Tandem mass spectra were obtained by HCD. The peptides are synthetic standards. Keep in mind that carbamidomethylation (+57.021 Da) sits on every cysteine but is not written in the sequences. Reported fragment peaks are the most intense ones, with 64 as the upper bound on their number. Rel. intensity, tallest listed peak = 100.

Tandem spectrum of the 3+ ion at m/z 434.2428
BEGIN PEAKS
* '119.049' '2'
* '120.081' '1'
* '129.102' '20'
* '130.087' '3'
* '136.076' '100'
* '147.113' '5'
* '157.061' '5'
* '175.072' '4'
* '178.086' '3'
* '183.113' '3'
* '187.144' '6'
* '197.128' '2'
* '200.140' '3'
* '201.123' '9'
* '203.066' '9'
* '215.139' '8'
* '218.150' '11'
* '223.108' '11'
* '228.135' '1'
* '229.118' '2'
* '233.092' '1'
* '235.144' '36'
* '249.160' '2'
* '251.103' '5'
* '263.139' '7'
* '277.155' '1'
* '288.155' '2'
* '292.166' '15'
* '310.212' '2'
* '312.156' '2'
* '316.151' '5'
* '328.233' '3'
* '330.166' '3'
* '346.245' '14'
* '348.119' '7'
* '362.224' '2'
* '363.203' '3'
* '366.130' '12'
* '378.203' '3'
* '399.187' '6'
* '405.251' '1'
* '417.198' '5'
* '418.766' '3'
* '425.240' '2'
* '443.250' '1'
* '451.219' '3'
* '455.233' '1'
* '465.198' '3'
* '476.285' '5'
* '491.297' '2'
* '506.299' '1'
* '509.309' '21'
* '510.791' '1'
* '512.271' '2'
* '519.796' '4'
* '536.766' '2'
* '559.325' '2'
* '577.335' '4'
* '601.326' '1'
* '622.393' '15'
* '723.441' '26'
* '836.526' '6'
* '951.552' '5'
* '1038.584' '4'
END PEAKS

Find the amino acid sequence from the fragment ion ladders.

Precursor record: m/z 434.2428 | charge 3+ | neutral mass 1299.707 Da.

The y ions, taken from the C-terminus, build up from water plus a proton (19.018):
y1 147.113: +128.095 = K
y2 218.150: +71.037 = A
y3 346.245: +128.095 = K
y4 509.309: +163.064 = Y
y5 622.393: +113.084 = L/I
y6 723.441: +101.048 = T
y7 836.526: +113.085 = L/I
y8 951.552: +115.026 = D
y9 1038.584: +87.032 = S
From: last y ion; to: whole peptide (MH+); difference: 262.13 = perhaps V + Y (order unknown)

The b series is read from the N-terminus and starts from a proton (1.007):
b2 263.139: +262.132 = perhaps V + Y (order unknown)
b4 465.198: +202.059 = perhaps A + M, or D + S (order unknown)

Reading, N- to C-terminus: <gap 262.132>SDLTLYKAK (unresolved stretches are given as masses). Any L could be I.

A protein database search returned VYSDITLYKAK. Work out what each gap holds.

262.132 Da is VY, whose residues add up to 262.132.
Peptide mass: 1299.707 Da (calculated).

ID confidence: almost certain
Peak assignments: immonium Y (136.076) | a2 (235.144) | y6 (723.441) | y4 (509.309) | y1-H2O (129.102) | y5 (622.393) | int YK (292.166) | y3 (346.245) | int YSD (366.130) | y2 (218.150) | int YS-CO (223.108) | y2-NH3 (201.123) | int SD (203.066) | int IT (215.139) | int YSD-H2O (348.119) | b2 (263.139) | int IT-CO (187.144) | y7 (836.526) | int SDIT (417.198) | y1 (147.113) | int LYKA (476.285) | int YS (251.103) | y8 (951.552) | int SDI (316.151) | y9++ (519.796) | y9 (1038.584) | int SD-CO (175.072) | y1-NH3 (130.087) | y3-H2O (328.233) | y7++ (418.766) | int TLY (378.203) | b4 (465.198) | int YKA (363.203) | int DIT (330.166) | y2-H2O (200.140) | int DIT-H2O (312.156) | int IT-H2O (197.128) | y6++ (362.224) | int LY-CO (249.160) | int DI (229.118) | y4-H2O (491.297) | int TLYK (506.299) | int LYK (405.251) | y9-H2O++ (510.791) | int YS-H2O (233.092) | y10++ (601.326) | int DITL (443.250) | int LY (277.155)